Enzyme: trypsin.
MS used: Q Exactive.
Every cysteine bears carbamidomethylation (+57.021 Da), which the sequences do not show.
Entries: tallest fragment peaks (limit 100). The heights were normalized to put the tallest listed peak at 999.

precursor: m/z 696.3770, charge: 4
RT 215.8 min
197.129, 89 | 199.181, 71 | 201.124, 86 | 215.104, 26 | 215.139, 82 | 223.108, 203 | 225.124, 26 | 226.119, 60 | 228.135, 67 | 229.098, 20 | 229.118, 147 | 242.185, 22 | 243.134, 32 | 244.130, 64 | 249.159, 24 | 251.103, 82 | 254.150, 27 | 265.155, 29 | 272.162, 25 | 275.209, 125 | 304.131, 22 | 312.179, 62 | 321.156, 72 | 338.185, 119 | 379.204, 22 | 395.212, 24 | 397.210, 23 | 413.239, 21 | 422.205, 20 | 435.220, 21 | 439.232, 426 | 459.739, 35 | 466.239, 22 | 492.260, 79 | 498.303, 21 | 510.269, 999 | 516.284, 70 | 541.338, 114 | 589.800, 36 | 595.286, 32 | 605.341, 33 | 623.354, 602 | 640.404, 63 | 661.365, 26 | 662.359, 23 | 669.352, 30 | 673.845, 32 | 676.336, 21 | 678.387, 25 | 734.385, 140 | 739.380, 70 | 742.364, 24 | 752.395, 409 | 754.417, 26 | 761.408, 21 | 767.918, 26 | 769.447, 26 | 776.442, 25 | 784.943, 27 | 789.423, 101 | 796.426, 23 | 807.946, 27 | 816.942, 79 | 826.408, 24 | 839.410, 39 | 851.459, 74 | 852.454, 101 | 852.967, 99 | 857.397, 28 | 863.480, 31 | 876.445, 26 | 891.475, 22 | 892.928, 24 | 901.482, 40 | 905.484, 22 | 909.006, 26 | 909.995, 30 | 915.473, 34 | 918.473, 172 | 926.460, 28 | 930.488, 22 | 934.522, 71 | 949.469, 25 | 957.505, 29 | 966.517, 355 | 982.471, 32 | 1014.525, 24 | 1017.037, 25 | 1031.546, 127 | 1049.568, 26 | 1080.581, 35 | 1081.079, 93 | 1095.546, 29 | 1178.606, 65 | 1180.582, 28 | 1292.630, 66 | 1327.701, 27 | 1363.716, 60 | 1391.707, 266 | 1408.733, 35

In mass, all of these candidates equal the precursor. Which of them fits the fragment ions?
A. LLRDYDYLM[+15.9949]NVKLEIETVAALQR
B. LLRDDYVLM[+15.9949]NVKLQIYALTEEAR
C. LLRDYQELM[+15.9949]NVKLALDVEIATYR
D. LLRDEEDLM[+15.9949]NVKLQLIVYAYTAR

Candidate C.

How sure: almost certain, 99%
Annotation: 338.185 (y2); 439.232 (y3); 510.269 (y4); 623.354 (y5); 312.179 (y5++); 752.395 (y6); 851.459 (y7); 498.303 (b4); 661.365 (b5); 789.423 (b6); 395.212 (b6++); 918.473 (b7); 459.739 (b7++); 1031.546 (b8); 516.284 (b8++); 1178.606 (b9); 589.800 (b9++); 1292.630 (b10); 1391.707 (b11); 816.942 (b13++); 852.454 (b14++); 909.006 (b15++); 966.517 (b16++); 1080.581 (b18++); 321.156 (y2-NH3); 422.205 (y3-NH3); 492.260 (y4-H2O); 605.341 (y5-H2O); 734.385 (y6-H2O); 949.469 (y8-NH3); 1014.525 (b8-NH3); 1327.701 (b11-CH4SO); 807.946 (b13-H2O++); 957.505 (b16-H2O++); 199.181 (a2); 1363.716 (a11); 201.124 (int(LD-CO)); 215.104 (int(DV)); 215.139 (int(EL-CO)); 225.124 (int(EL-H2O)); 229.118 (int(LD)); 242.185 (int(KL)); 243.134 (int(EL)); 413.239 (int(LALD))